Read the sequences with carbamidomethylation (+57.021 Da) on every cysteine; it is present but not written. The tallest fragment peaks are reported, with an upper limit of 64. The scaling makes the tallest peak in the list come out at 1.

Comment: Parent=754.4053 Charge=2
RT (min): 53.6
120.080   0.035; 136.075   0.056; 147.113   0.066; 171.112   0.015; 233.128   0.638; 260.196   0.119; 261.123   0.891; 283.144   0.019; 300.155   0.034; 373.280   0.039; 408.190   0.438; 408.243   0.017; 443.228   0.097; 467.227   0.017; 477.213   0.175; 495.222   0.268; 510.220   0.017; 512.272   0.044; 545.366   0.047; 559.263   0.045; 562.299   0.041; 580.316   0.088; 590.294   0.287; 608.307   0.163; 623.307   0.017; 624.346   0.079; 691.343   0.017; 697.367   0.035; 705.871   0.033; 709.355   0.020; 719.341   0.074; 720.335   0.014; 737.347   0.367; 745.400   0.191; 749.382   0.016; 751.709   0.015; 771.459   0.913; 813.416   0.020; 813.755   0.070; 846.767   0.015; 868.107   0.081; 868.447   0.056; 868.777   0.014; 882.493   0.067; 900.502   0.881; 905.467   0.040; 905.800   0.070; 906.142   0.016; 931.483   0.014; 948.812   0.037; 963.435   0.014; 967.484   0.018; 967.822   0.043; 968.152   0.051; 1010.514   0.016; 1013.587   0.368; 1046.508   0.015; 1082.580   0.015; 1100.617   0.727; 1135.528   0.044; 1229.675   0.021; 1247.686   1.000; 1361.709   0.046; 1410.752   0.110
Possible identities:
  PYFSIEPETAIIK | confident, 99%
Mods: none
Chemical formula: C72H110N14O21
Theoretical neutral mass: 1506.7970 Da
Error: -0.6 ppm
Intensity explained: 89%
Backbone bonds with an ion: 10 of 12
From protein: Cadherin-8 (CDH8, P55286)
Neutral mass: 1506.796 Da
Order taken from the database: P7-E8, T9-A10
Fragment annotation: [(147.113, "y1"), (260.196, "y2"), (373.280, "y3"), (545.366, "y5"), (771.459, "y7"), (900.502, "y8"), (1013.587, "y9"), (1100.617, "y10"), (1247.686, "y11"), (624.346, "y11++"), (1410.752, "y12"), (705.871, "y12++"), (261.123, "b2"), (408.190, "b3"), (495.222, "b4"), (608.307, "b5"), (737.347, "b6"), (963.435, "b8"), (1135.528, "b10"), (882.493, "y8-H2O"), (1229.675, "y11-H2O"), (697.367, "y12-NH3++"), (477.213, "b4-H2O"), (590.294, "b5-H2O"), (719.341, "b6-H2O"), (233.128, "a2"), (467.227, "a4"), (580.316, "a5"), (709.355, "a6"), (745.400, "parent-H2O++"), (512.272, "internal PETAI"), (120.080, "imm(F)"), (136.075, "imm(Y)")]

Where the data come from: Sample species: Homo sapiens. MS/MS fragmentation: HCD.